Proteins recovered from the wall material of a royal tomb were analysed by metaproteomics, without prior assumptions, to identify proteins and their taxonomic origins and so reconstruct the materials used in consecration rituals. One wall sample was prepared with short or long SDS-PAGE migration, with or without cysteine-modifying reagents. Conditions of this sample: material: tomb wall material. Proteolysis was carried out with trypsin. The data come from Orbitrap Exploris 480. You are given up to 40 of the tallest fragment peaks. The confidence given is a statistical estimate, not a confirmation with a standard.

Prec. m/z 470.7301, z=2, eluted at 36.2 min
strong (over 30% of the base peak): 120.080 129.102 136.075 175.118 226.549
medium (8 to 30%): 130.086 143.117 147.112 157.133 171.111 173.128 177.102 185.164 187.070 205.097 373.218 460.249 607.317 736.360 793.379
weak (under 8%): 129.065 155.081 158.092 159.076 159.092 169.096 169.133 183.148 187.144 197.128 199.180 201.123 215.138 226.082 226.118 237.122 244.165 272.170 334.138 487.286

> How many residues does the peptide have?
Residues: 8.

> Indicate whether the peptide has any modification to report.
No modification to report.

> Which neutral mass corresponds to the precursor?
Result 939.446 Da; calc: (m/z − 1.00728) × 2.

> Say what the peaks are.
y1 +R (175.118), y3 +PT (373.218), y4 +S (460.249), y5 +F (607.317), y6 +E (736.360), y7 +G (793.379), b2 +FG (205.097), b3 +E (334.138), y1-NH3 (158.092), a2 (177.102), internal GE-CO (159.076), internal GE (187.070), imm(F) (120.080)

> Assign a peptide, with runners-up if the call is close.
FGEFSPTR
Assignment confidence: 99%
Alternatives: none found

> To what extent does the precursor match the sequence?
The calculated m/z comes out at 470.7298, for an error of +0.7 ppm.

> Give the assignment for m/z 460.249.
The signal at m/z 460.249 corresponds to y4, namely the last 4 residues (SPTR), charge 1+.